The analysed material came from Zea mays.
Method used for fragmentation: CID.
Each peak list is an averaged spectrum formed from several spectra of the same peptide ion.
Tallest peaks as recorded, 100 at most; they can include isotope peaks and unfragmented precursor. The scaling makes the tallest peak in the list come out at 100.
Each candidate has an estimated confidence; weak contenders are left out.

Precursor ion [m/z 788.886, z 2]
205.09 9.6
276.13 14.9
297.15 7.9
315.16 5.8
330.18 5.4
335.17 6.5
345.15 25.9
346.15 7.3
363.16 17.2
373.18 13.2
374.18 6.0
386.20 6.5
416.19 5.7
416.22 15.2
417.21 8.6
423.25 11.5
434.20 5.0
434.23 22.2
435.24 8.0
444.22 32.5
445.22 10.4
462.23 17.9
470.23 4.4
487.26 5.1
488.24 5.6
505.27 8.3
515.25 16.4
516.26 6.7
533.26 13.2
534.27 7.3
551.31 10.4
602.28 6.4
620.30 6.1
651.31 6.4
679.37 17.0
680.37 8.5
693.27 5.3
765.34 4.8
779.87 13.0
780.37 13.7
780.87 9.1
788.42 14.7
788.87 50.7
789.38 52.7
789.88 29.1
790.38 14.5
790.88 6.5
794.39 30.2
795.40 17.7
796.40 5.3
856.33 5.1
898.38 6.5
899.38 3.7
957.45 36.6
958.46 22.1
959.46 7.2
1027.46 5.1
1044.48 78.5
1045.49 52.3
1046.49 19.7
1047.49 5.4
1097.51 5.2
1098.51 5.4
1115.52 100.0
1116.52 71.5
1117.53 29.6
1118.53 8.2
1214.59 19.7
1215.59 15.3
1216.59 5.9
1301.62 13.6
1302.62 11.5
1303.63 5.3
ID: FGASVASYDQQYLK
Reliability: 99%
Modified residues: none; Elemental formula: C72H105N17O23; Calculated mass: 1575.7569 Da; Bonds covered: 10 of 13
Peak identities: y3 = 423.25, y4 = 551.31, y5 = 679.37, y6 = 794.39, y7 = 957.45, y8 = 1044.48, y9 = 1115.52, y10 = 1214.59, y11 = 1301.62, y11(2+) = 651.31, b2 = 205.09, b3 = 276.13, b4 = 363.16, b5 = 462.23, b6 = 533.26, b7 = 620.30, b9 = 898.38, y7-H2O(2+) = 470.23, y8-NH3 = 1027.46, y9-H2O = 1097.51, b4-H2O = 345.15, b5-H2O = 444.22, b6-H2O = 515.25, b7-H2O = 602.28, b8-H2O = 765.34, a4 = 335.17, a5 = 434.23, a6 = 505.27, precursor-H2O(2+) = 779.87, precursor(2+) = 788.87, internal GASV = 315.16, b4-H2O isotope = 346.15, a5 isotope = 435.24, b5-H2O isotope = 445.22, b6-H2O isotope = 516.26, b6 isotope = 534.27, y5 isotope = 680.37, precursor-H2O(2+) isotope = 780.37, precursor-H2O(2+) 2nd isotope = 780.87, precursor(2+) isotope = 789.38, precursor(2+) 2nd isotope = 789.88, precursor(2+) 3rd isotope = 790.38, y6 isotope = 795.40, y6 2nd isotope = 796.40, b9 isotope = 899.38, y7 isotope = 958.46, y7 2nd isotope = 959.46, y8 isotope = 1045.49, y8 2nd isotope = 1046.49, y8 3rd isotope = 1047.49, y9-H2O isotope = 1098.51, y9 isotope = 1116.52, y9 2nd isotope = 1117.53, y9 3rd isotope = 1118.53, y10 isotope = 1215.59, y10 2nd isotope = 1216.59, y11 isotope = 1302.62, y11 2nd isotope = 1303.63